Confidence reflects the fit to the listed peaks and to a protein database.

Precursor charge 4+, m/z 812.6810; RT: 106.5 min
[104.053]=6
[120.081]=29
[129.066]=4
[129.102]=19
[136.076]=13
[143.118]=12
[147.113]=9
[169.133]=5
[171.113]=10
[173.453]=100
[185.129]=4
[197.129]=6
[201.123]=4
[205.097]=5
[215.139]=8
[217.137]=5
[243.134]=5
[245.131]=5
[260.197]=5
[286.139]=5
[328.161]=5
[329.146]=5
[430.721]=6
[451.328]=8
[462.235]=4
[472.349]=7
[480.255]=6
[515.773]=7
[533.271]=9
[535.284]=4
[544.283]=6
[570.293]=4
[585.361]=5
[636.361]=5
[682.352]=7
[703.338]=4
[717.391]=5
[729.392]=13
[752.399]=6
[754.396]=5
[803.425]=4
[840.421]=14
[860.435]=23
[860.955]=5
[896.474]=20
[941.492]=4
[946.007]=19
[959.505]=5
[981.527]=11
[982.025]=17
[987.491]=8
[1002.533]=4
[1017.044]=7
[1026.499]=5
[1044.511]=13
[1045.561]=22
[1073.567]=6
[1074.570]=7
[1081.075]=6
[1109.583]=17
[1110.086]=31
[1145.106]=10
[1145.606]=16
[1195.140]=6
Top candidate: FGVSAAPVMVAGAGAAVAAEAVEEKTEFDVILK
ID confidence: almost certain
Mods: none; Formula: C146H235N35O46S; Monoisotopic mass: 3246.6846 Da; Matched intensity: 49%; From protein: Large ribosomal subunit protein bL12 (rplL, A0AA86DYU0); Protein's organism: Sulfurospirillum multivorans; Order not fixed by the main ion series: F1-G2, V3-A5, P7-V8, A19-D29, V30-I31
Labelled peaks: 104.053 = immonium M, 120.081 = immonium F, 129.102 = y1-H2O, 147.113 = y1, 205.097 = b2, 260.197 = y2, 462.235 = b5, 472.349 = y4, 533.271 = b6, 729.392 = b8, 752.399 = y13-NH3(2+), 860.435 = b9, 860.955 = y15(2+), 896.474 = y16(2+), 941.492 = b10-H2O, 946.007 = y17(2+), 959.505 = b10, 981.527 = y18(2+), 982.025 = y18(2+)+i, 1017.044 = y19(2+), 1045.561 = y20(2+), 1081.075 = y21(2+), 1109.583 = y22(2+), 1110.086 = y22(2+)+i, 1145.106 = y23(2+), 1145.606 = y23(2+)+i

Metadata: Species listed for the study: Sulfurospirillum multivorans and Sulfurospirillum cavolei NBRC 109482. Cells lysed by bead mill; crude extract run briefly into SDS gel, band excised, reduced, alkylated, trypsin digested, ZipTip desalted; nano-LC C18 90 min gradient, Orbitrap Fusion DDA with HCD. Experimental condition: material: cells; extract: crude extract, short SDS gel cleanup. The protease here was trypsin. Tandem mass spectra were obtained on Orbitrap Fusion by means of HCD fragmentation.